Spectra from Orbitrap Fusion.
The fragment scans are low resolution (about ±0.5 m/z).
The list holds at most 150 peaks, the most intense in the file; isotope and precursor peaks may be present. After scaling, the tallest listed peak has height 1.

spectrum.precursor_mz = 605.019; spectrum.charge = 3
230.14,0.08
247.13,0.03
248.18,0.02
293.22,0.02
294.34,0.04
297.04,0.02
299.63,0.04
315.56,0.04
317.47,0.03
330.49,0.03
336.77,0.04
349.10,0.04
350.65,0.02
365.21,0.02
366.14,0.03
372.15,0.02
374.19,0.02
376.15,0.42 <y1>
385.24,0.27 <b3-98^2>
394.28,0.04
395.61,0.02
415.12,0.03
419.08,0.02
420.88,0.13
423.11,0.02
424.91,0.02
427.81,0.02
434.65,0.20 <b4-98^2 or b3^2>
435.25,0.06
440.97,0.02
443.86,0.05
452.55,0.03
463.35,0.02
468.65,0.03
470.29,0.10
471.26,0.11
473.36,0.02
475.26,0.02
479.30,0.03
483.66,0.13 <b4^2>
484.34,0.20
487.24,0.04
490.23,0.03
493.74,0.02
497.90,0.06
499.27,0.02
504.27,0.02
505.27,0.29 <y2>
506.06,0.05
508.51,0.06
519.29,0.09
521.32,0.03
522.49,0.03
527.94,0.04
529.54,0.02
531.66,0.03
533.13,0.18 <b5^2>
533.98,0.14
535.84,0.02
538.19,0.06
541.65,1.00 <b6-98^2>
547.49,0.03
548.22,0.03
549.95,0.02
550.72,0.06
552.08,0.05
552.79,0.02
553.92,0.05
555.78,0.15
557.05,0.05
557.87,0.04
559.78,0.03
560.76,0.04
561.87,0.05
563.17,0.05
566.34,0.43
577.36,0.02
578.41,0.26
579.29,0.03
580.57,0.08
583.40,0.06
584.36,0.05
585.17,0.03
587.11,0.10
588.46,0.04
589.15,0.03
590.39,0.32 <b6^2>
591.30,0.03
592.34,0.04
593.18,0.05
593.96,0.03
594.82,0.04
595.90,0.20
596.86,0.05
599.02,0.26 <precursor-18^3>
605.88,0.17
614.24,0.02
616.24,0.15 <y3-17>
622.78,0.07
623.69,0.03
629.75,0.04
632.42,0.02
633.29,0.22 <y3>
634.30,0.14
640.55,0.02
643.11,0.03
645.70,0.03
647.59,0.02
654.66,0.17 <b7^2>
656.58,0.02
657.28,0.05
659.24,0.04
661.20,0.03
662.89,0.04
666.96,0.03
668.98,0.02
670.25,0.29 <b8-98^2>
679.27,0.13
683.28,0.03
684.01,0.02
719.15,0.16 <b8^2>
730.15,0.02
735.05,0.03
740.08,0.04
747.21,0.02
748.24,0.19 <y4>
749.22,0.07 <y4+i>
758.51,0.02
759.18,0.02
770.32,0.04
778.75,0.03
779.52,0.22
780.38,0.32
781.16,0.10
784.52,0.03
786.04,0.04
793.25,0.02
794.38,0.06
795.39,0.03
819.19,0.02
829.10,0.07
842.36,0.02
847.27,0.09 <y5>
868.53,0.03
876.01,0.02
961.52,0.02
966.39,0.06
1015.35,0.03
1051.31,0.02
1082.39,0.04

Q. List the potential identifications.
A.
1) (tmt)-K(tmt)LS(ph)VVDQEK(tmt) [0.99]

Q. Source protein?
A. Beta-enolase (ENO3, P13929), residues 81 to 89.

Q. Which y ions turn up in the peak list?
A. y1, y2, y3, y4 and y5.